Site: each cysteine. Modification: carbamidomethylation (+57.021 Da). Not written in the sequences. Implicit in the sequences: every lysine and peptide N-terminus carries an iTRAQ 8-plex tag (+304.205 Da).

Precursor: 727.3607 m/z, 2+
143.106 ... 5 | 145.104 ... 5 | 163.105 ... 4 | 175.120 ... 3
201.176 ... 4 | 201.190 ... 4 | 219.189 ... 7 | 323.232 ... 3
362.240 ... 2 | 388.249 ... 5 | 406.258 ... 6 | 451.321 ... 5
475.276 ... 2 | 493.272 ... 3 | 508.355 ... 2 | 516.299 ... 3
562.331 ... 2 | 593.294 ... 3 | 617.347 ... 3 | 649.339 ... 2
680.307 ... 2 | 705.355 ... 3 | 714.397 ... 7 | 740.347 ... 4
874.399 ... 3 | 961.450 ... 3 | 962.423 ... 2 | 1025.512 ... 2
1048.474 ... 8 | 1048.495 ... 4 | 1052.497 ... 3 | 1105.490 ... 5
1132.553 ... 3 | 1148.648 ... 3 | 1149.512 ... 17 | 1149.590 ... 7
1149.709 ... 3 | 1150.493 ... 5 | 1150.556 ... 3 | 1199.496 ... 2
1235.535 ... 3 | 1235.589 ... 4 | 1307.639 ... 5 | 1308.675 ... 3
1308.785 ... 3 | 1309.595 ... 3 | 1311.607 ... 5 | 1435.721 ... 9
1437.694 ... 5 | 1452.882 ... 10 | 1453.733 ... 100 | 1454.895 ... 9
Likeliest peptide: TSSCPTNINR
Match confidence: 90%
Modified residues: only the fixed ones
Formula: C51[13C]7H100N19[15N]O21S
Theoretical neutral mass: 1452.7298 Da
Precursor mass error: -15.8 ppm
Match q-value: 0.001
Protein: Thaumatin-like protein (Ahy_A02g005535, A0A445E7E4)
Position in protein: 176-185
Taxon: Arachis hypogaea
Order not fixed by the main ion series: S3-C4, I8-N9
Marked peaks: y(1) = 175.120 | b(1) = 406.258 | b(2)-H2O = 475.276 | y(4) = 516.299 | y(5) = 617.347 | y(6) = 714.397 | b(4) = 740.347 | y(8) = 961.450 | y(9) = 1048.474 | b(7) = 1052.497 | prec = 1453.733

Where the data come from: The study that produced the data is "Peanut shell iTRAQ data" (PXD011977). Species of origin: Arachis hypogaea. Sample details: run type: fraction series; material: shell; extract: high-pH reversed-phase peptide fraction; itraq channels: mixed treatment conditions. Enzymatic digestion was performed using trypsin. Tandem mass spectra were obtained on TripleTOF 5600.